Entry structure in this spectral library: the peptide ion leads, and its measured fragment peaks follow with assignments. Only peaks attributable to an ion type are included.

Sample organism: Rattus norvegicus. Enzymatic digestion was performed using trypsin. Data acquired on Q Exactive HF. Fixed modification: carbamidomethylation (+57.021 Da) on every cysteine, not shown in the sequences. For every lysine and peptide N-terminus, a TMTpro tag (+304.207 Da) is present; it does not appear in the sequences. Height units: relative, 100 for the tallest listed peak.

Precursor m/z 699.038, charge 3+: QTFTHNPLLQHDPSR
110.071 = 83 immonium H; 120.081 = 9 immonium F;
175.119 = 11 y1; 252.109 = 7 int. HN;
305.214 = 9 cleaved tag; 359.204 = 80 y3;
433.273 = 12 b1; 534.321 = 14 b2;
611.290 = 11 y5; 704.372 = 11 int. PLLQHD;
739.348 = 18 y6; 764.426 = 18 b4-H2O;
782.436 = 61 b4; 852.432 = 25 y7;
891.499 = 15 a5; 901.485 = 10 b5-H2O;
919.496 = 28 b5; 965.517 = 9 y8;
1005.543 = 7 a6; 1033.538 = 51 b6;
1045.544 = 6 y9-NH3; 1062.569 = 100 y9;
1130.590 = 11 b7; 1176.611 = 21 y10;
1243.674 = 8 b8; 1736.903 = 8 b12
Probability: 99%

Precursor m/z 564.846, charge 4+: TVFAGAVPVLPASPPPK
120.081 = 24 immonium F; 141.102 = 4 int. PA-CO;
157.097 = 4 int. SP-CO; 169.097 = 8 int. PA;
169.133 = 21 int. VP-CO; 185.092 = 4 int. SP;
195.113 = 4 int. PP; 197.128 = 34 int. VP;
238.118 = 6 int. PAS-H2O; 256.129 = 15 int. PAS;
305.214 = 12 cleaved tag; 310.212 = 18 int. PVL;
406.262 = 11 b1; 451.320 = 27 y1;
478.302 = 3 int. PVLPA; 505.330 = 28 b2;
547.327 = 13 y8-NH3 2+; 548.372 = 79 y2;
645.425 = 100 y3; 652.399 = 45 b3;
723.435 = 30 b4; 742.478 = 98 y4;
752.462 = 4 a5; 780.457 = 90 b5;
823.499 = 13 a6; 829.509 = 10 y5;
851.494 = 87 b6; 950.562 = 36 b7;
997.600 = 17 y7
Probability: 99%

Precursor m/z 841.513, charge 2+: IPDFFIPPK
120.081 = 22 immonium F; 213.087 = 3 int. PD;
305.214 = 19 cleaved tag; 360.156 = 7 int. PDF;
390.304 = 26 a1; 418.298 = 61 b1;
451.320 = 30 y1; 507.224 = 8 int. PDFF;
548.373 = 16 y2; 630.377 = 10 b3;
645.426 = 100 y3; 758.510 = 5 y4;
777.447 = 9 b4; 924.515 = 9 b5;
1037.600 = 14 b6; 1264.734 = 3 y8
Probability: 99%

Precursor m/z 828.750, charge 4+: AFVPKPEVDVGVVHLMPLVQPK
110.071 = 56 immonium H; 120.081 = 6 immonium F;
211.144 = 7 int. PL; 305.214 = 6 cleaved tag;
376.251 = 7 b1; 451.320 = 14 y1;
523.320 = 10 b2; 548.372 = 80 y2;
622.388 = 22 b3; 658.421 = 8 y3-H2O;
659.404 = 15 y3-NH3; 676.431 = 11 y3;
775.500 = 10 y4; 970.553 = 5 int. PKPEVD;
985.636 = 43 y6; 1116.677 = 10 y7;
1151.742 = 40 b5; 1377.838 = 8 b7;
1476.908 = 7 b8; 1591.934 = 35 b9;
1690.999 = 19 b10; 1748.023 = 67 b11;
1819.096 = 10 a12; 1847.091 = 80 b12;
1946.160 = 100 b13; 2055.225 = 13 a14;
2083.219 = 71 b14; 2168.308 = 7 a15;
2196.305 = 40 b15; 2327.340 = 22 b16
Probability: 99%

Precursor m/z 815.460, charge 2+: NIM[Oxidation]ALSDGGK
305.214 = 19 cleaved tag; 391.262 = 10 a1;
419.257 = 45 b1; 451.320 = 19 y1;
504.346 = 44 a2; 508.341 = 9 y2;
532.341 = 30 b2; 565.363 = 62 y3;
615.379 = 20 b3-CH4SO; 679.377 = 15 b3;
680.389 = 20 y4; 686.416 = 25 b4-CH4SO;
750.414 = 16 b4; 767.422 = 46 y5;
799.499 = 26 b5-CH4SO; 863.497 = 15 b5;
880.506 = 23 y6; 886.531 = 8 b6-CH4SO;
951.544 = 26 y7; 1001.559 = 37 b7-CH4SO;
1034.580 = 31 y8-CH4SO; 1065.557 = 17 b7;
1098.579 = 8 y8; 1147.664 = 14 y9-CH4SO;
1629.916 = 100 precursor
Probability: 99%

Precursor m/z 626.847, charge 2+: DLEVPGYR
136.076 = 12 immonium Y; 175.119 = 31 y1;
305.214 = 28 cleaved tag; 420.241 = 14 b1;
475.230 = 37 y4-NH3; 492.256 = 25 y4;
533.325 = 15 b2; 591.323 = 34 y5;
662.368 = 40 b3; 761.437 = 21 b4;
833.451 = 75 y7; 1252.685 = 100 precursor
Probability: 99%